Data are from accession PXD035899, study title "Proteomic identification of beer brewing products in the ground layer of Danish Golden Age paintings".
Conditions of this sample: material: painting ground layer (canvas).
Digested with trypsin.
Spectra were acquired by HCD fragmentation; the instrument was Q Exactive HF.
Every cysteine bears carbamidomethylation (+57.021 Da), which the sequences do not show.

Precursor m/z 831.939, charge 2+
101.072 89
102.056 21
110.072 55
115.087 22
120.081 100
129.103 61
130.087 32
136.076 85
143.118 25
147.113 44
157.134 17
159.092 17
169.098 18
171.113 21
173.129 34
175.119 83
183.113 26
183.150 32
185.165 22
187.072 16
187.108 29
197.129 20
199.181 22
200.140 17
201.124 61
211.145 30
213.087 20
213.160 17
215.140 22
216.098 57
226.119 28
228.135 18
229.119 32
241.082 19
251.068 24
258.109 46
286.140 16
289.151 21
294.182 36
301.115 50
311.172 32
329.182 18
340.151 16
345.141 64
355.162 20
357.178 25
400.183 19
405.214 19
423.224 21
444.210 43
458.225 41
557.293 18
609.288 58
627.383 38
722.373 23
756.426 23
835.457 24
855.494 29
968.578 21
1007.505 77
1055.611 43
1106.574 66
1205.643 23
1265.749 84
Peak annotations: Q immonium 101.07; E immonium 102.06; F immonium 120.08; y1-H2O+ 129.10; y1-NH3+ 130.09; y1+ 147.11; a2+ 173.13; b2-H2O+ 183.11; b2+ 201.12; internal GDL 286.14; y2+ 294.18; b3-H2O+ 311.17; b3+ 329.18; internal SQE 345.14; internal QEV 357.18; y3-H2O+ 405.21; y3+ 423.22; internal SQEV 444.21; b4+ 458.23; b5+ 557.29; y5+ 609.29; y6+ 722.37; y7+ 835.46; y9+ 1007.51; y10+ 1106.57; y11+ 1205.64
First choice: ISQEVVGDLLGEEFK [almost certain]
Modifications: none
Chemical formula: C74H119N17O26
Monoisotopic mass: 1661.8512 Da
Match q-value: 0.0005
Precursor neutral mass: 1661.863 Da